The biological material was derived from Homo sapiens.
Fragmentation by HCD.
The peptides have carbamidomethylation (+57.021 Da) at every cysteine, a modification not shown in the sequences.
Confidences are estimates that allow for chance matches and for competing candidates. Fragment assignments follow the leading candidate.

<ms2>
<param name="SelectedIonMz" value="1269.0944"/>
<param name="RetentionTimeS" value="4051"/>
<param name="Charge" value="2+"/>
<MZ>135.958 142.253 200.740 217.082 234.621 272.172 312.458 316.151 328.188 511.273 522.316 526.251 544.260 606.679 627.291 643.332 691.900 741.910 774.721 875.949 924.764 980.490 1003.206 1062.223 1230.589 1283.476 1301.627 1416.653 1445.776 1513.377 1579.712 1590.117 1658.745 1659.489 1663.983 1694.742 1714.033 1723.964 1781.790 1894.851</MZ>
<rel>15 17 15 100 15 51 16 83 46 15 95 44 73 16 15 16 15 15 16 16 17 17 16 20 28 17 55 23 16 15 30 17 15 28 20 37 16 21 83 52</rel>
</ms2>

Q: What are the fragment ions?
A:
217.082  b2+
522.316  y4+
316.151  b3+
1781.790  y15+
544.260  b5+
1301.627  y11+
1894.851  y16+
272.172  y2+
328.188  internal VLD
526.251  b5-H2O+
1694.742  y14+
1579.712  y13+
1230.589  y10+
1416.653  y12+
980.490  y8+
643.332  b6+

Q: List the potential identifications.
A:
- SEVLDVLSDYDASYNTQDHLPR [high]

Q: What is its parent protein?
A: Dynamin-like GTPase OPA1, mitochondrial (OPA1, O60313), residues 269 to 290.

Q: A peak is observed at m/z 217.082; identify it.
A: That peak, m/z 217.082, is b2+: the first 2 residues (SE), charge 1+.